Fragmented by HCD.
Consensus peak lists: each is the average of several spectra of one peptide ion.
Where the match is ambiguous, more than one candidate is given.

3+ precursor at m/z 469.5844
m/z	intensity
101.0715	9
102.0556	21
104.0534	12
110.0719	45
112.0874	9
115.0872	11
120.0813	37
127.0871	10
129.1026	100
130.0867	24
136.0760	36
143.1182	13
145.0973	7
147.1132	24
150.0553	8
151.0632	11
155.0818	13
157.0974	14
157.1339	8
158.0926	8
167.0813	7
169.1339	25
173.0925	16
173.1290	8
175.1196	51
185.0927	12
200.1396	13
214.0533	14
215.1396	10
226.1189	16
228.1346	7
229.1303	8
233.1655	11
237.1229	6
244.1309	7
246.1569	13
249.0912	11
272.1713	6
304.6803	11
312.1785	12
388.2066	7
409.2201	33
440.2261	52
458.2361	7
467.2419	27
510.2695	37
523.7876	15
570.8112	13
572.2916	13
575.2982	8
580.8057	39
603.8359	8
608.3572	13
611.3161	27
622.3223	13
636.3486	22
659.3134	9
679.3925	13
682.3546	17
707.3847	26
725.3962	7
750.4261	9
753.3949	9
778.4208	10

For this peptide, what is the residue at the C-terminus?
The residue is arginine (R).

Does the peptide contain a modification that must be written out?
No reportable modification.

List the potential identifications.
EATRPVAATTYAR - firm

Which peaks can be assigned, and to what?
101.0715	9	none
102.0556	21	a1
104.0534	12	none
110.0719	45	none
112.0874	9	imm R-NH3
115.0872	11	none
120.0813	37	none
127.0871	10	none
129.1026	100	none
130.0867	24	none
136.0760	36	imm Y
143.1182	13	none
145.0973	7	none
147.1132	24	none
150.0553	8	none
151.0632	11	none
155.0818	13	none
157.0974	14	none
157.1339	8	none
158.0926	8	y1-NH3
167.0813	7	none
169.1339	25	none
173.0925	16	a2
173.1290	8	none
175.1196	51	y1
185.0927	12	none
200.1396	13	none
214.0533	14	none
215.1396	10	none
226.1189	16	internal AAT-H2O
228.1346	7	none
229.1303	8	y2-NH3
233.1655	11	none
237.1229	6	none
244.1309	7	internal AAT
246.1569	13	y2
249.0912	11	none
272.1713	6	none
304.6803	11	none
312.1785	12	none
388.2066	7	none
409.2201	33	y3
440.2261	52	b4-H2O
458.2361	7	b4
467.2419	27	none
510.2695	37	y4
523.7876	15	none
570.8112	13	none
572.2916	13	b11-H2O++
575.2982	8	none
580.8057	39	none
603.8359	8	y11++
608.3572	13	none
611.3161	27	y5
622.3223	13	none
636.3486	22	b6-H2O
659.3134	9	none
679.3925	13	none
682.3546	17	y6
707.3847	26	b7-H2O
725.3962	7	b7
750.4261	9	none
753.3949	9	y7
778.4208	10	b8-H2O

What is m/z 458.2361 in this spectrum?
mz=458.2361; ion=b4; description=the first 4 residues (EATR), charge 1+

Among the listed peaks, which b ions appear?
b4 and b7.

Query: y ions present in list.
y1, y2, y3, y4, y5, y6, y7 and y11.